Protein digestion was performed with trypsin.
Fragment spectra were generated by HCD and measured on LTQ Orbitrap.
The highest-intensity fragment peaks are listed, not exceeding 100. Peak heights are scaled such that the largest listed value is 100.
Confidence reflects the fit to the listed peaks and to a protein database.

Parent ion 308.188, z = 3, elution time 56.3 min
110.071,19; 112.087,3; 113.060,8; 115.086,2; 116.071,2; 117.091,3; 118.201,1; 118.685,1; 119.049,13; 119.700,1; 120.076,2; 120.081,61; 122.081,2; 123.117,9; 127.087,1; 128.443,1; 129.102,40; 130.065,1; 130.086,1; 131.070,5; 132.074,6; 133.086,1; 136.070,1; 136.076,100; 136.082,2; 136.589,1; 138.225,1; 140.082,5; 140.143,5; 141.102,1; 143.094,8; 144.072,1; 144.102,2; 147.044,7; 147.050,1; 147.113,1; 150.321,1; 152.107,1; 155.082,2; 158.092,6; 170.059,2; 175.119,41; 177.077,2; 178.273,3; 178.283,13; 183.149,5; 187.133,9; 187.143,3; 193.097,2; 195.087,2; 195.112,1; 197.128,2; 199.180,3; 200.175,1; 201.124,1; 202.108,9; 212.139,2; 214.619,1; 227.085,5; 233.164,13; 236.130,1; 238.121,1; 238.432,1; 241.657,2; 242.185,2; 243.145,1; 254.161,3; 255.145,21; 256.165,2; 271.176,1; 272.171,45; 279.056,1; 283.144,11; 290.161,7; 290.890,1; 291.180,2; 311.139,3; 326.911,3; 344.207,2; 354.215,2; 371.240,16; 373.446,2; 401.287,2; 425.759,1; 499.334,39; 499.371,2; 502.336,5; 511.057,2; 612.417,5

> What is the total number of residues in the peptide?
It contains 7 residues.

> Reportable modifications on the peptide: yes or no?
Nope.

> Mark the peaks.
175.119: y1; 272.171: y2; 136.589: y2^2; 371.240: y3; 499.334: y4; 612.417: y5; 311.139: b2; 158.092: y1-17; 254.161: y2-18; 255.145: y2-17; 354.215: y3-17; 241.657: y4-17^2; 283.144: a2; 197.128: int. VP; 242.185: int. IK; 112.087: imm. R-17; 120.081: imm. F; 136.076: imm. Y

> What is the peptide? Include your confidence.
1. YFIKVPR, high

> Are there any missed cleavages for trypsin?
Yes; the enzyme missed 1, after K4.

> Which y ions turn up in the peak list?
y1, y2, y3, y4 and y5.

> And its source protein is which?
Forkhead box protein K1 (Foxk1, P42128), residues 348 to 354; number of other genes with the same peptide: 1.

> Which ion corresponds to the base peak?
That peak, m/z 136.076, is imm. Y: the immonium ion of tyrosine.